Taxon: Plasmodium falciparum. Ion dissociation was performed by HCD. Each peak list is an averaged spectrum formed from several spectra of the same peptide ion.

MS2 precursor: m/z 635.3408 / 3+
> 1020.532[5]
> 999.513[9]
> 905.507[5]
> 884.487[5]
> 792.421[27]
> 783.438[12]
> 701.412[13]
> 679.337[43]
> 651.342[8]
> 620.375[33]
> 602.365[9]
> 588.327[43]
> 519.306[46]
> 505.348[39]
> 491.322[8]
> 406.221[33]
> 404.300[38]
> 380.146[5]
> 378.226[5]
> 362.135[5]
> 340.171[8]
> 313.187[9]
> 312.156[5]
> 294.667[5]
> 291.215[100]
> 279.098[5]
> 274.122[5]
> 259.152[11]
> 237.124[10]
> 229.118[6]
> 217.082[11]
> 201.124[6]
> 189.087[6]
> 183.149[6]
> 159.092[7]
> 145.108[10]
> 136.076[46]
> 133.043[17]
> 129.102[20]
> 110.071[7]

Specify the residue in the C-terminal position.
Lysine, written K.

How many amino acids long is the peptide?
Residues: 13.

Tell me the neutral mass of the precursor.
Computed: 1903.001 Da. Method: (m/z − 1.00728) × 3.

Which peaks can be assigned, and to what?
291.215 = y1, 519.306 = b3, 136.076 = immonium Y, 679.337 = b4, 505.348 = y3, 404.300 = y2, 620.375 = y4, 406.221 = b2, 792.421 = b5, 133.043 = immonium C(cam), 783.438 = y5, 259.152 = b1, 217.082 = internal DT, 145.108 = cleaved tag, 999.513 = y7, 602.365 = y4-H2O, 651.342 = a4, 201.124 = internal ID-CO, 189.087 = internal DT-CO, 229.118 = internal ID, 884.487 = y6, 362.135 = internal DTY-H2O, 1020.532 = b7, 279.098 = internal YD, 380.146 = internal DTY, 378.226 = a2, 905.507 = b6, 274.122 = internal IC(cam)

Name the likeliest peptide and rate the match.
#1 (itraq4)-NFIC(cam)LIDTYDTLK(itraq4): 99%